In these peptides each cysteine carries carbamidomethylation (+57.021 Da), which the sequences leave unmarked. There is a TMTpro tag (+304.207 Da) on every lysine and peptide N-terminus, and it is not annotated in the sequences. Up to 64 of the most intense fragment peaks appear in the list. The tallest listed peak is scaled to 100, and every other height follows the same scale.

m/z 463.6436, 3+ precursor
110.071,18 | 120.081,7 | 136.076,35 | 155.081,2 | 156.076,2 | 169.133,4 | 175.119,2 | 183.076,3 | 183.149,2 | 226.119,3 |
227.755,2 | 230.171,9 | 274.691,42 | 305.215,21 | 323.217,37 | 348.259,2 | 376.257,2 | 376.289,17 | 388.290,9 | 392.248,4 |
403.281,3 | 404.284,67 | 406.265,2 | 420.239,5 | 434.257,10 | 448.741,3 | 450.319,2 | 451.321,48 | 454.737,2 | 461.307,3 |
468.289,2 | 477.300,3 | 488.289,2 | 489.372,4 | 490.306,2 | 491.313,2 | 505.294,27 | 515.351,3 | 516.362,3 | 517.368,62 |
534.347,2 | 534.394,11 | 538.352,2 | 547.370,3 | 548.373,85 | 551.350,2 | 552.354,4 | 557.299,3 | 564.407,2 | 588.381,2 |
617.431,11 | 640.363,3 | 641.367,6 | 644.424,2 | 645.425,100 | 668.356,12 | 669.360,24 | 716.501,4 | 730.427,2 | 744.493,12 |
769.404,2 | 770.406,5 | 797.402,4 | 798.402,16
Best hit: VIQVPPK - firm, 99%
Elemental formula: C53[13C]14H115N11[15N]4O15
Calculated mass: 1387.9048 Da
Error: +3.0 ppm
Bonds covered: 6 of 6
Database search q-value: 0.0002
Protein match: Methanethiol oxidase (SELENBP1, Q13228)
Position in protein: 290-296
Taxon: Homo sapiens
Ion assignments: b3 = 645.43, y2 = 548.37, b1 = 404.28, b2 = 517.37, y1 = 451.32, y2^2+ = 274.69, y3^2+ = 323.22, cleaved tag = 305.22, a1 = 376.29, b4 = 744.49, a3 = 617.43, a4 = 716.50, a2 = 489.37

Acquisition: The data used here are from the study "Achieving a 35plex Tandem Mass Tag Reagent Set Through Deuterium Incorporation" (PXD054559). Organism(s): Homo sapiens. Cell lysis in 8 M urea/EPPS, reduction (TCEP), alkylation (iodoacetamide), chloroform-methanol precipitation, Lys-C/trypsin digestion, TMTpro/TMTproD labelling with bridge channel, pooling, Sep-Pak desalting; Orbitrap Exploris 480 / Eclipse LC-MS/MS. Recorded for this sample: material: cells. Digestion was done with trypsin. The method of fragmentation was HCD.